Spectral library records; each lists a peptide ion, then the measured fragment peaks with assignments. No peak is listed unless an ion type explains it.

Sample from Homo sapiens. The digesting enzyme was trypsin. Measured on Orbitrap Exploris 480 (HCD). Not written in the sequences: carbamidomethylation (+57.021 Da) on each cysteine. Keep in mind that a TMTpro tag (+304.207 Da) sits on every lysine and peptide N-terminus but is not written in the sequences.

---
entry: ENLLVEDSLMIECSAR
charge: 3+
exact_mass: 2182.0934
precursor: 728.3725
x: [175.119,201.123,229.118,305.214,434.257,493.219,548.300,622.261,633.389,661.384,735.345,746.473,774.468,866.385,873.536,979.469,1066.504,1181.527,1186.630,1310.572]
height: [225,89,97,121,104,195,576,250,199,1000,362,71,711,403,230,108,127,117,84,106]
ion: ["y1","int(SL)","int(VE)","whole tag","b1","y4","b2","y5","a3","b3","y6","a4","b4","y7","b5","y8","y9","y10","b8-18","y11"]
Estimated confidence: 99%

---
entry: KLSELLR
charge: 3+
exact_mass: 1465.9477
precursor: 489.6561
x: [112.087,158.092,175.119,271.176,305.214,309.182,401.287,469.320,533.841,590.383,617.360,730.446]
height: [103,165,1000,106,108,102,277,88,508,187,162,142]
ion: ["imm(R-17)","y1-17","y1","y2-17","whole tag","y5(2+)","y3","b3(2+)","b4(2+)","b5(2+)","y5","y6"]
Estimated confidence: 98%

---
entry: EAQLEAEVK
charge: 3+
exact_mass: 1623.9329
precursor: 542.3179
x: [173.092,183.076,201.087,215.139,243.134,305.214,406.262,434.256,451.319,477.298,487.283,505.294,550.388,605.357,633.352,661.420,679.430,718.441,729.410,746.436,750.468,875.478,946.516,1075.559]
height: [75,43,114,33,104,73,37,229,721,27,28,322,290,97,1000,36,104,40,28,231,111,113,31,29]
ion: ["int(EA-28)","int(EA-18)","int(EA)","int(LE-28)","int(LE)","whole tag","a1","b1","y1","a2","b2-18","b2","y2","a3","b3","y3-18","y3","a4","b4-17","b4","y4","b5","b6","b7"]
Estimated confidence: 99%